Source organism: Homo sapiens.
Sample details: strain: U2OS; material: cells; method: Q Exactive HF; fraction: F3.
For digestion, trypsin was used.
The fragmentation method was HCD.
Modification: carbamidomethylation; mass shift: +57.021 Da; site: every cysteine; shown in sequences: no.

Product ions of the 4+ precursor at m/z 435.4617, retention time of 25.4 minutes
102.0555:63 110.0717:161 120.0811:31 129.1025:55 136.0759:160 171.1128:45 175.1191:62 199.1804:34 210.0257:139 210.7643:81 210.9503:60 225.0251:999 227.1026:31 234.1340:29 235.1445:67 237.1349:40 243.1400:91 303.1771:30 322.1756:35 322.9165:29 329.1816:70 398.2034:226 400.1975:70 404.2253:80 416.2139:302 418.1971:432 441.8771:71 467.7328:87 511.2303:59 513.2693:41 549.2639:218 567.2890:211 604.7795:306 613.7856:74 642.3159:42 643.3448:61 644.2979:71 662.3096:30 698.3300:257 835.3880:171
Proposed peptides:
* KAESPEYVHMYTQR 99%
Modifications: none | Chemical formula: C76H115N21O24S | Calculated mass: 1737.8145 Da | Precursor error: +1.9 ppm | Cleavages seen: 11 of 13 | From protein: Serine protease FAM111A (FAM111A, Q96PZ2) | Protein's organism: Homo sapiens | Measured neutral mass: 1737.818 Da | Order not shown by the fragments: K1-E3
What each peak is: {"Imm-E": 102.0555, "Imm-H": 110.0717, "Imm-Y": 136.0759, "y1": 175.1191, "int. PE": 227.1026, "int. VH": 237.1349, "y2": 303.1771, "b3": 329.1816, "b4-H2O": 398.2034, "int. YVH": 400.1975, "y3": 404.2253, "b4": 416.2139, "y6++": 418.1971, "y10+++": 441.8771, "y7++": 467.7328, "b5": 513.2693, "y8++": 549.2639, "y4": 567.2890, "y9-H2O++": 604.7795, "y9++": 613.7856, "b6": 642.3159, "y10++": 662.3096, "y5": 698.3300, "y6": 835.3880}